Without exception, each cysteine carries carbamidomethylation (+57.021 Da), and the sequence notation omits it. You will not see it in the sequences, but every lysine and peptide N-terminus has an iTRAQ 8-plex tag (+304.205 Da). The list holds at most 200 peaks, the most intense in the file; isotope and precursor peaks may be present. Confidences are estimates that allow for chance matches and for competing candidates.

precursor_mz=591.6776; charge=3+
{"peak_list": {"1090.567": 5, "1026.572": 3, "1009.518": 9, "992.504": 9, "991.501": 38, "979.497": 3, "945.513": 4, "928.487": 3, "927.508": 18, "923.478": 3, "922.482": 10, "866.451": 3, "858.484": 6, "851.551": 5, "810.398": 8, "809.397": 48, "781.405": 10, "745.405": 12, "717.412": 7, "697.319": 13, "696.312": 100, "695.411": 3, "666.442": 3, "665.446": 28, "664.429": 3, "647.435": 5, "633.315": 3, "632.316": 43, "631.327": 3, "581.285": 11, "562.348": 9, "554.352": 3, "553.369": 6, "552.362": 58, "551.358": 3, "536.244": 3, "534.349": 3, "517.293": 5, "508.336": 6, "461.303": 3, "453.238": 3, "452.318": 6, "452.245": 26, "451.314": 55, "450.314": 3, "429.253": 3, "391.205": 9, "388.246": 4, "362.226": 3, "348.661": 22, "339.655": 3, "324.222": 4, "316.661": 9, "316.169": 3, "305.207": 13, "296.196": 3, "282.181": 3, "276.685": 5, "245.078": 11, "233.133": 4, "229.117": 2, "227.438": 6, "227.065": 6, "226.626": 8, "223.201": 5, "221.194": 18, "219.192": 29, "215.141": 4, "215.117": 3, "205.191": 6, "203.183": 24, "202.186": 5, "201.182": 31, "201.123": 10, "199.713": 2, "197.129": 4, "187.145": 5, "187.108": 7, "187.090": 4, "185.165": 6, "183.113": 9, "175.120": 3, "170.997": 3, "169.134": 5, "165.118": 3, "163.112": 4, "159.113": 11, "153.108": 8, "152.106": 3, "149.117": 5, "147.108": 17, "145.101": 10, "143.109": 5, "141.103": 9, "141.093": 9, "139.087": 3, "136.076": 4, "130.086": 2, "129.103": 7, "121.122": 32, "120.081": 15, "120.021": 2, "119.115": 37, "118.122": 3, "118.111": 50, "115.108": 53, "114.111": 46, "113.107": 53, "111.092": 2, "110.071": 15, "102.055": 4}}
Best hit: M[Oxidation]EDILSVLTK - near certain
Modifications: oxidation on M1; Formula: C64[13C]14H137N17[15N]2O24S; Mass error: -5.9 ppm; Cleavages seen: 9 of 9; Measured neutral mass: 1772.011 Da; Stretches of unproven order: none
Fragment ions: 696.312: b3; 552.362: y2; 451.314: y1; 115.108: reporter; 113.107: reporter; 118.111: reporter; 809.397: b4; 114.111: reporter; 632.316: b3-CH4SO; 991.501: b6-H2O; 119.115: reporter; 121.122: reporter; 665.446: y3; 452.245: b1; 697.319: b3 M+1; 581.285: b2; 159.113: internal SV-CO; 201.123: internal LS; 922.482: b5; 781.405: a4; 1009.518: b6; 183.113: internal LS-H2O; 992.504: b6-H2O M+1; 810.398: b4 M+1; 187.108: internal SV; 858.484: b5-CH4SO; 553.369: y2 M+1; 452.318: y1 M+1; 517.293: b2-CH4SO; 851.551: y5; 276.685: y2++; 647.435: y3-H2O; 1090.567: b7-H2O; 102.055: immonium E; 945.513: b6-CH4SO; 324.222: y3-H2O++; 633.315: b3-CH4SO M+1; 534.349: y2-H2O; 118.122: reporter; 923.478: b5 M+1; 229.117: internal DI

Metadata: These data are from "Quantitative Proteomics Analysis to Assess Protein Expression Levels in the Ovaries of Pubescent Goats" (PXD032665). Taxon: Capra hircus. The sample: strain: Anhui white goat; material: ovary; itraq mix: prepubertal and pubertal ovaries. Enzyme: trypsin. Instrument for these spectra: Q Exactive HF.